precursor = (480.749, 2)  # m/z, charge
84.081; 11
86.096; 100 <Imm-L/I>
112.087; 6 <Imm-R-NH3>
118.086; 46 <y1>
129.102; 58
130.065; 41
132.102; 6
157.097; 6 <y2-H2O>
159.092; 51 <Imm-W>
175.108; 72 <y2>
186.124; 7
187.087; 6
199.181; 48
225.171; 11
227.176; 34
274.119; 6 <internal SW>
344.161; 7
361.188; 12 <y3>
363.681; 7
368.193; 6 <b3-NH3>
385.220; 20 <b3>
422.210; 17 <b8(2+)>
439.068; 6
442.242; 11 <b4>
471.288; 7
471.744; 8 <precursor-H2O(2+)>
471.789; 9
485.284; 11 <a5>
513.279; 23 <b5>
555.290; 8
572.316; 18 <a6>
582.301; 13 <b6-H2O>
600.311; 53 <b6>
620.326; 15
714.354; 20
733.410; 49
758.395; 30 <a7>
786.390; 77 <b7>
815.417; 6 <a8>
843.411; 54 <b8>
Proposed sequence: RLDGASWGV - secure, 99%
Calculated mass: 959.4825 Da
Explained intensity: 65%
Cleavages seen: 6 of 8
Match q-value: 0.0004
From protein: Beta-3 adrenergic receptor (ADRB3, P13945)
Residues: 399-407
Neutral mass: 959.483 Da

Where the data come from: The sample was sourced from Homo sapiens. Sample details: run type: fraction series; strain: SK-N-MC expressing HLA-A*02:01; material: cells; health: Ewing sarcoma; treatment: interferon gamma; dose: 100 IU/mL; time: 24 h; extract: HLA class I peptides (bb7.2 immunoprecipitation); fraction: 10. The workflow contained no protease digestion step. Data were collected with HCD fragmentation on Orbitrap Fusion.